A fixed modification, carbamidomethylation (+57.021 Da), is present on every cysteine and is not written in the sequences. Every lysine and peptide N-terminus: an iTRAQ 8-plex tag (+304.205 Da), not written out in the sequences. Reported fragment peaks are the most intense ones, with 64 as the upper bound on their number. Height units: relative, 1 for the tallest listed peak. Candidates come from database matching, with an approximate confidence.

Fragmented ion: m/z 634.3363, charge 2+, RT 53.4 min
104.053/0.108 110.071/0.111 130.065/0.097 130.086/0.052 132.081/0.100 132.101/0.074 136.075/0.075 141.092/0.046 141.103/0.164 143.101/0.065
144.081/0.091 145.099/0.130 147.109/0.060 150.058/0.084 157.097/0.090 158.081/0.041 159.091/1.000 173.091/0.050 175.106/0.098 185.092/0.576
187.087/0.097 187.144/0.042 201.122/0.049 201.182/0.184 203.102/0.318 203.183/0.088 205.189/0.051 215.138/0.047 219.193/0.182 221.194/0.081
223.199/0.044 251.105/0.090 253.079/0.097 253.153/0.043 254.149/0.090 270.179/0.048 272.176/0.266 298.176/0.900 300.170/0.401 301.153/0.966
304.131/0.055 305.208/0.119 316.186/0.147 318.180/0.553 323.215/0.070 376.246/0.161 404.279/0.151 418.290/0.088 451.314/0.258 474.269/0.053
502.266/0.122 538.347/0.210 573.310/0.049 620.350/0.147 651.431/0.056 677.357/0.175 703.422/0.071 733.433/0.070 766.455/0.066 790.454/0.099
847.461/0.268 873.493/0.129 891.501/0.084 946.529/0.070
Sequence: AWDLGVATM [0.90]
Formula: C50[13C]7H90N13[15N]O16S | Calculated mass: 1266.6585 Da | Backbone bonds with an ion: 6 of 8 | Source protein: peptidylprolyl isomerase (C7M84_014812, A0A423SSG0) | Neutral mass: 1266.658 Da | Specificity: one end was not made by the enzyme | Order not shown by the fragments: W2-D3, L4-G5
Marked peaks: 159.091 imm(W), 847.461 b(5), 677.357 b(3), 376.246 b(1), 104.053 imm(M), 251.105 y(2), 150.058 y(1), 946.529 b(6), 304.131 y(3)-H2O, 573.310 y(6)-H2O, 270.179 internal-LGV

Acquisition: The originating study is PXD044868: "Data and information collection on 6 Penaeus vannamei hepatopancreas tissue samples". Source species: Penaeus vannamei. Sample conditions: material: hepatopancreas; treatment: white spot syndrome virus infection; time: 12 h post infection. Digest: trypsin. Data acquired on Q Exactive HF.